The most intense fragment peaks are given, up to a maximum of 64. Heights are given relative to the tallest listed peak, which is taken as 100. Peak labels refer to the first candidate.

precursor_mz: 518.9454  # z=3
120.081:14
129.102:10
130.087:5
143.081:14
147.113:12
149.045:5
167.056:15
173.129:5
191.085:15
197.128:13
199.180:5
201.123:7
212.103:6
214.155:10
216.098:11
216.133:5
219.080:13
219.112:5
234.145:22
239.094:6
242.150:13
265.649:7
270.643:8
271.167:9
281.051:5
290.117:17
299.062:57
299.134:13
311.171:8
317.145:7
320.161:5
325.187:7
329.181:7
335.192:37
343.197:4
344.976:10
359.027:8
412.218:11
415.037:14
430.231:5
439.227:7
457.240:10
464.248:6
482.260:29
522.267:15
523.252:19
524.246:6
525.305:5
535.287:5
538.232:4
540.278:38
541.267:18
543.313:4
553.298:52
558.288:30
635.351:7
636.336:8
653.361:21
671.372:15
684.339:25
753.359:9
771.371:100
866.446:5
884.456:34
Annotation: 147.113 = y1 +K, 234.145 = y2 +S, 335.192 = y3 +T, 482.260 = y4 +F, 553.298 = y5 +A, 684.339 = y6 +M, 771.371 = y7 +S, 884.456 = y8 +I, 242.150 = b2 +QL, 329.181 = b3 +S, 457.240 = b4 +Q, 558.288 = b5 +T, 671.372 = b6 +L, 129.102 = y1-H2O, 130.087 = y1-NH3, 216.133 = y2-H2O, 464.248 = y4-H2O, 535.287 = y5-H2O, 753.359 = y7-H2O, 866.446 = y8-H2O, 311.171 = b3-H2O, 439.227 = b4-H2O, 540.278 = b5-H2O, 541.267 = b5-NH3, 653.361 = b6-H2O, 214.155 = a2, 173.129 = int LS-CO, 191.085 = int SM-CO, 201.123 = int LS, 216.098 = int SQ, 219.080 = int SM, 219.112 = int AF, 290.117 = int SMA, 299.134 = int SQT-H2O, 317.145 = int SQT, 320.161 = int AFT, 325.187 = int QTL-H2O, 343.197 = int QTL, 430.231 = int LSQT, 120.081 = imm(F)
Ranked matches:
  QLSQTLISMAFTSK | firm, 99%
Theoretical neutral mass: 1553.8123 Da; Precursor error: +1.3 ppm; Intensity explained: 72%; Cleavages seen: 12 of 13; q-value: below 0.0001; Observed mass: 1553.814 Da; Residues the ladder does not order: Q1-L2

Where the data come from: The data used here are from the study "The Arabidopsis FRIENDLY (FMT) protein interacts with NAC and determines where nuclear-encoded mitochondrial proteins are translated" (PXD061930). The sample was obtained from Arabidopsis thaliana. The sample: material: seedlings; time: 8 days growth, 6 h biotin labelling; medium: liquid medium; extract: streptavidin-purified biotinylated proteins, on-bead trypsin digest. Peptides were generated by digestion with trypsin. Instrument for these spectra: Q Exactive Plus.